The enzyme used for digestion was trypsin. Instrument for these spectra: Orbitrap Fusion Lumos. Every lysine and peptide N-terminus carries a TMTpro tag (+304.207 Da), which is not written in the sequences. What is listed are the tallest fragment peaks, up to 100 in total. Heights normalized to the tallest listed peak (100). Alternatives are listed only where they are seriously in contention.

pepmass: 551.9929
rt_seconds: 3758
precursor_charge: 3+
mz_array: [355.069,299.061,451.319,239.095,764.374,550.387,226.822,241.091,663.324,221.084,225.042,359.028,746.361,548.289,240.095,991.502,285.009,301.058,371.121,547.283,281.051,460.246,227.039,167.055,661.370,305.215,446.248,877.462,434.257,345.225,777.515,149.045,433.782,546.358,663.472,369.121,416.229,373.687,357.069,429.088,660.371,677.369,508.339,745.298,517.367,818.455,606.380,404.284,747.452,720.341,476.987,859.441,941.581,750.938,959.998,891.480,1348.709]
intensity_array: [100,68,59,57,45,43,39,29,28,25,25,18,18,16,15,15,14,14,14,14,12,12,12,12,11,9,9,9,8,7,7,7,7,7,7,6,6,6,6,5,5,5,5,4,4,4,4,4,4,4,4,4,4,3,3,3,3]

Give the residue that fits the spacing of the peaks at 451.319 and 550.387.
Here the gap is 99.068, a match for valine (V) with its residue mass of 99.068.

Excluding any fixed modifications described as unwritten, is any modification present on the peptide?
No reportable modification.

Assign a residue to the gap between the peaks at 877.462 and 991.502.
That is a gap of 114.040, so it matches asparagine (N) (residue mass 114.043).

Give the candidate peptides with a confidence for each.
ENDTINLVK, probability 99%

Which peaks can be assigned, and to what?
451.319	y1
764.374	b4
550.387	y2
663.324	b3
746.361	b4-H2O
991.502	b6
305.215	tag ion
877.462	b5
434.257	b1
777.515	y4
663.472	y3
859.441	b5-H2O

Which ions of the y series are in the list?
y1, y2, y3 and y4.

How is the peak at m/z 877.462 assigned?
m/z 877.462 = b5; the first 5 residues (ENDTI), charge 1+.